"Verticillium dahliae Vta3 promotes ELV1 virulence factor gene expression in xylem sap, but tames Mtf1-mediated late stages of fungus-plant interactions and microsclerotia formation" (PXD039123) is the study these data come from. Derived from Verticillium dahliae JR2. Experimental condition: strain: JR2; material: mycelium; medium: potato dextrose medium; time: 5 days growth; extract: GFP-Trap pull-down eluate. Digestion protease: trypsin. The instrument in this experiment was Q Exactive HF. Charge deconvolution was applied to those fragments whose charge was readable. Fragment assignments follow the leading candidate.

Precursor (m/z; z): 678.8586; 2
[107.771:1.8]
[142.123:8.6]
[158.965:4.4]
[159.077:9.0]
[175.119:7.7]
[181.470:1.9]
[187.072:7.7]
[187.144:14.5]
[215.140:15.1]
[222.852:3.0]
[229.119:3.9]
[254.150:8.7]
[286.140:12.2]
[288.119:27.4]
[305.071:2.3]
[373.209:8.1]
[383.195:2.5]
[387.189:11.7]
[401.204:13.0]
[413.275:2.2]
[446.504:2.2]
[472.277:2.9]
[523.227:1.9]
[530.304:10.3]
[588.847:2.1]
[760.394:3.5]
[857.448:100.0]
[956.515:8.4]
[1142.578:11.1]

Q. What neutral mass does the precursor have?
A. M = (m/z − 1.00728) × 2 = 1355.703 Da.

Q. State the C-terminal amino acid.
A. It is arginine (R).

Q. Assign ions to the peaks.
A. 175.119 -> y1 | 530.304 -> y4 | 760.394 -> y6 | 857.448 -> y7 | 956.515 -> y8 | 1142.578 -> y10 | 215.140 -> b2 | 401.204 -> b4 | 254.150 -> b3-18 | 383.195 -> b4-18 | 187.144 -> a2 | 373.209 -> a4 | 159.077 -> int TG | 187.072 -> int GE | 229.119 -> int EV | 286.140 -> int GEV | 288.119 -> int TGE | 387.189 -> int TGEV

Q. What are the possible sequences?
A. {"LTGEVPTEQQVR": "99%"}

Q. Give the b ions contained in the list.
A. b2 and b4.

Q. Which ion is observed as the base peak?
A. m/z: 857.448 | Ion: y7 | Description: the last 7 residues (PTEQQVR), charge 1+